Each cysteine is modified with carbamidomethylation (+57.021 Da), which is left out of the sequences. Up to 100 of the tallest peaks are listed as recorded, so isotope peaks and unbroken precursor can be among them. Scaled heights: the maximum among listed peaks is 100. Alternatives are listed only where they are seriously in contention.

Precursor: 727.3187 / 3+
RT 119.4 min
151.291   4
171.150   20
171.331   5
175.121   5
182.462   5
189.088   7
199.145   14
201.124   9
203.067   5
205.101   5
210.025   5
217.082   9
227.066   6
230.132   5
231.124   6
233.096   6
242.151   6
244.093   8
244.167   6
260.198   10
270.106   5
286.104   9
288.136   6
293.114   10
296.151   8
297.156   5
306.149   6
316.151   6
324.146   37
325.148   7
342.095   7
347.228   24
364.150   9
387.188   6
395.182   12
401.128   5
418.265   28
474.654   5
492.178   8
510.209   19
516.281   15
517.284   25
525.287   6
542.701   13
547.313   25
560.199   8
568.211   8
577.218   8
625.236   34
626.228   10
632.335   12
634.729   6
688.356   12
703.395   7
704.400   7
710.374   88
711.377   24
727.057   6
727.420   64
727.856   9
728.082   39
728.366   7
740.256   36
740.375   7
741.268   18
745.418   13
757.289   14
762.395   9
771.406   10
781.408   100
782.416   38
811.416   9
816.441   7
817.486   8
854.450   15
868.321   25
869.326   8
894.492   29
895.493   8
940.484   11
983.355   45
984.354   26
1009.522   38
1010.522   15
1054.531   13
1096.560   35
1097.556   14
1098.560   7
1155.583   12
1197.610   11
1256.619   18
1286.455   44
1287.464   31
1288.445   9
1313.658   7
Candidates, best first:
  HWADDDQDTSDLAYEASLK: very high
Mods: none
Molecular formula: C93H134N24O37
Precursor error: +0.0 ppm
Explained intensity: 62%
Bond coverage: 16 of 18
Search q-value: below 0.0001
Observed mass: 2178.934 Da
Residues whose order the peaks leave open: H1-W2, L18-K19
Peaks accounted for: b3-H2O++ 189.088 | y4-NH3++ 201.124 | int. SD 203.067 | int. DT 217.082 | int. DQ 244.093 | y2 260.198 | int. YE 293.114 | a2 296.151 | int. SDL 316.151 | b2 324.146 | b2 isotope 325.148 | y3 347.228 | int. AYE 364.150 | int. SDLA 387.188 | b3 395.182 | y4 418.265 | b8++ 492.178 | b4 510.209 | b9++ 542.701 | y5 547.313 | b10-H2O++ 577.218 | b5 625.236 | b11-H2O++ 634.729 | y6 710.374 | y6 isotope 711.377 | b6 740.256 | y7 781.408 | y7 isotope 782.416 | b7 868.321 | b7 isotope 869.326 | y8 894.492 | y8 isotope 895.493 | b8 983.355 | b8 isotope 984.354 | y9 1009.522 | y9 isotope 1010.522 | y10 1096.560 | y10 isotope 1097.556 | y10 2nd isotope 1098.560 | y11 1197.610 | b11 1286.455 | b11 isotope 1287.464

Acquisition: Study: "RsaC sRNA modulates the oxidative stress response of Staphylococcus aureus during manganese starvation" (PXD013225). Species of origin: Staphylococcus aureus. Conditions of this sample: material: cytoplasmic proteins; method: label-free nanoLC-MS/MS. The proteins underwent trypsin digestion.